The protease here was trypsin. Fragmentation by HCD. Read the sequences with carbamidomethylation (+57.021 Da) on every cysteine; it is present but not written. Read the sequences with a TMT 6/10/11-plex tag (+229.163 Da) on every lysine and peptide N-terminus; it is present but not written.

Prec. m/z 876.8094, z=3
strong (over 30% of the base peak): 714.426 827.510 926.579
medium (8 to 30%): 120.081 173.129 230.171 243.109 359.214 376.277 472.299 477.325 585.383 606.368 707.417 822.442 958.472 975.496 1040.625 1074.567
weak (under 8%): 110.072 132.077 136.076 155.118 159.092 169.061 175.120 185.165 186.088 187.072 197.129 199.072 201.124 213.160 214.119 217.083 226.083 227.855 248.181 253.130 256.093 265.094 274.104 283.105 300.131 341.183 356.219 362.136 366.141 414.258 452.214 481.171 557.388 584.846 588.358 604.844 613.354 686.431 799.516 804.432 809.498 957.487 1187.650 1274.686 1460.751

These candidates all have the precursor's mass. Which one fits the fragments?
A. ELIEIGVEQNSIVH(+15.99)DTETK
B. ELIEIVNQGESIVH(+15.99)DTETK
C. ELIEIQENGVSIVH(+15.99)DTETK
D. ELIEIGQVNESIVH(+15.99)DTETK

Option: B; peptide: ELIEIVNQGESIVH(+15.99)DTETK. Matched b and y ions: 14 for A, 17 for B, 14 for C and 14 for D.

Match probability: 0.90
Identified fragments: 714.426 -> b4, 827.510 -> b5, 926.579 -> b6, 477.325 -> y2, 585.383 -> b3, 472.299 -> b2, 376.277 -> y1, 230.171 -> whole tag, 1074.567 -> y7, 975.496 -> y6, 707.417 -> y4, 359.214 -> b1, 958.472 -> y6-NH3, 606.368 -> y3, 822.442 -> y5, 1040.625 -> b7, 243.109 -> int(NQ), 173.129 -> int(SI-CO), 185.165 -> int(IV-CO), 201.124 -> int(SI), 686.431 -> a4, 799.516 -> a5, 1274.686 -> y9, 1187.650 -> y8, 214.119 -> int(VN), 186.088 -> int(QG), 588.358 -> y3-H2O, 187.072 -> int(GE), 199.072 -> int(ES-H2O), 1460.751 -> y11, 253.130 -> int(VH(+15.99)), 804.432 -> y5-H2O, 557.388 -> a3, 300.131 -> int(NQG), 213.160 -> int(IV), 217.083 -> int(ES), 809.498 -> b5-H2O, 256.093 -> int(GES-H2O), 274.104 -> int(GES), 110.072 -> H immonium, 356.219 -> int(LIE), 957.487 -> y6-H2O, 169.061 -> int(GE-H2O)